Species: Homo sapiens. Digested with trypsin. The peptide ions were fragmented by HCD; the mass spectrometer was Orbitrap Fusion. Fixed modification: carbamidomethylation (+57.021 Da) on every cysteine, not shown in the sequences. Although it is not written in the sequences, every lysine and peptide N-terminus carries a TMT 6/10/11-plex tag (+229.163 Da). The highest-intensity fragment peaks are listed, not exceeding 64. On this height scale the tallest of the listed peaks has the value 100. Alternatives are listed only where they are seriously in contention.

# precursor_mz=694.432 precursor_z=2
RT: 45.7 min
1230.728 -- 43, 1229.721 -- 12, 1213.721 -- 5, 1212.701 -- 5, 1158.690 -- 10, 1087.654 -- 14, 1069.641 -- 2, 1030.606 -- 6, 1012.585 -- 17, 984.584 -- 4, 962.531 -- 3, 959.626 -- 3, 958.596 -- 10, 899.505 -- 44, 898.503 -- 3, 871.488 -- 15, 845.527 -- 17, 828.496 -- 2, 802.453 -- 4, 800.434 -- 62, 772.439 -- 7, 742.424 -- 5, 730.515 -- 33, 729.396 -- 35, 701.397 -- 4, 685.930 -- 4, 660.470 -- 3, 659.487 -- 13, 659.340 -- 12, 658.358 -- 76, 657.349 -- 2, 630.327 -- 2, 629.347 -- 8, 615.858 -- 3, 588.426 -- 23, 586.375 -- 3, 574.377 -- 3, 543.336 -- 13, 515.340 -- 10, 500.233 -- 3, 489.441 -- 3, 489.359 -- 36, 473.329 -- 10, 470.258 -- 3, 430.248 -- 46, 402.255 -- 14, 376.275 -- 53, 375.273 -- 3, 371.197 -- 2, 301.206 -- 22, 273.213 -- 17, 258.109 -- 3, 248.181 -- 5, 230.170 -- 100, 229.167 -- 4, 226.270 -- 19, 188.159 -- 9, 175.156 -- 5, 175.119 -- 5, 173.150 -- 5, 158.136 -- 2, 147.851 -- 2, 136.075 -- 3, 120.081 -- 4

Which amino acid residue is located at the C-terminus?
The residue is lysine (K).

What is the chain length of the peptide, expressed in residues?
Residue count: 9.

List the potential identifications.
AELDAAVLK
Reliability: 0.99

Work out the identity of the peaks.
m/z 376.275: y1+
m/z 489.359: y2+
m/z 588.426: y3+
m/z 845.527: y6+
m/z 1087.654: y8+
m/z 301.206: b1+
m/z 430.248: b2+
m/z 543.336: b3+
m/z 658.358: b4+
m/z 729.396: b5+
m/z 800.434: b6+
m/z 899.505: b7+
m/z 1012.585: b8+
m/z 828.496: y6-NH3+
m/z 1069.641: y8-H2O+
m/z 273.213: a1+
m/z 402.255: a2+
m/z 515.340: a3+
m/z 701.397: a5+
m/z 772.439: a6+
m/z 984.584: a8+
m/z 258.109: internal-DAA
m/z 230.170: cleaved tag

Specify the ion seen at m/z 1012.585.
The annotation at m/z 1012.585 is b8+, which stands for the first 8 residues (AELDAAVL), charge 1+.

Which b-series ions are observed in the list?
b1, b2, b3, b4, b5, b6, b7 and b8.

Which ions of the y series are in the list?
y1, y2, y3, y6 and y8.

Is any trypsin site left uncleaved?
No site was missed.